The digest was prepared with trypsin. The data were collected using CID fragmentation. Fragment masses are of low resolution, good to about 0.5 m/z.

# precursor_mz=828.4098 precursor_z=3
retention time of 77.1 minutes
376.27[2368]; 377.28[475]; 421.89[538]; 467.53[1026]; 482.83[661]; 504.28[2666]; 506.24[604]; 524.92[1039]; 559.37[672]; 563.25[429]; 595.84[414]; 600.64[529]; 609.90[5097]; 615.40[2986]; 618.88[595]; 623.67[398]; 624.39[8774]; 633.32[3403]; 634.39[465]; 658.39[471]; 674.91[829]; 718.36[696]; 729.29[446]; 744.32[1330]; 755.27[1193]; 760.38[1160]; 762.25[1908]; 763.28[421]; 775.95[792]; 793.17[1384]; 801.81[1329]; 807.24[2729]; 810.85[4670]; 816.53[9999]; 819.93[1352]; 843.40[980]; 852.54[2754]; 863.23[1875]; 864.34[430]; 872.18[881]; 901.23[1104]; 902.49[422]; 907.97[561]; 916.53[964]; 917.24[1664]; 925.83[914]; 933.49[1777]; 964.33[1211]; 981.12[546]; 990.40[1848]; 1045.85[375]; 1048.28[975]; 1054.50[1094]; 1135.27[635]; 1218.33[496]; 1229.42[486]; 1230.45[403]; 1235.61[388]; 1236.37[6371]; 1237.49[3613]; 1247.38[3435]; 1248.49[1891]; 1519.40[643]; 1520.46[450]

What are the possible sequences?
(tmt)-FEGPC(cam)IDSTPWTTEEQK(tmt)
Confidence in the match: 99%
Other possibilities: none found

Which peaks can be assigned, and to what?
376.27 (y1); 377.28 (y1 isotope); 482.83 (y6^2); 504.28 (y2); 506.24 (b2); 563.25 (b3); 609.90 (b9-H2O^2); 615.40 (y8-H2O^2 or y3-H2O); 618.88 (b9^2); 624.39 (y8^2); 633.32 (y3); 634.39 (y3 isotope); 658.39 (b10-H2O^2); 674.91 (y9^2); 718.36 (y10^2); 744.32 (y4-H2O); 760.38 (b11^2); 762.25 (y4); 763.28 (y4 isotope); 775.95 (y11^2); 801.81 (b12-H2O^2); 810.85 (b12^2); 863.23 (y5); 864.34 (y5 isotope); 925.83 (b14^2); 933.49 (b6); 964.33 (y6); 990.40 (b15^2); 1048.28 (b7); 1054.50 (b16^2); 1135.27 (b8); 1218.33 (b9-H2O); 1229.42 (y8-H2O); 1230.45 (y8-H2O isotope); 1236.37 (b9); 1237.49 (b9 isotope); 1247.38 (y8); 1248.49 (y8 isotope); 1519.40 (b11); 1520.46 (b11 isotope)

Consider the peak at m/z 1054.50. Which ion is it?
m/z 1054.50 = b16^2; the first 16 residues (FEGPCIDSTPWTTEEQ), charge 2+.

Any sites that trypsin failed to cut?
None were missed.

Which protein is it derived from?
DnaJ homolog subfamily C member 2 (Dnajc2, P54103), residues 544 to 560.

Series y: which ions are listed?
y1, y2, y3, y4, y5, y6, y8, y9, y10 and y11.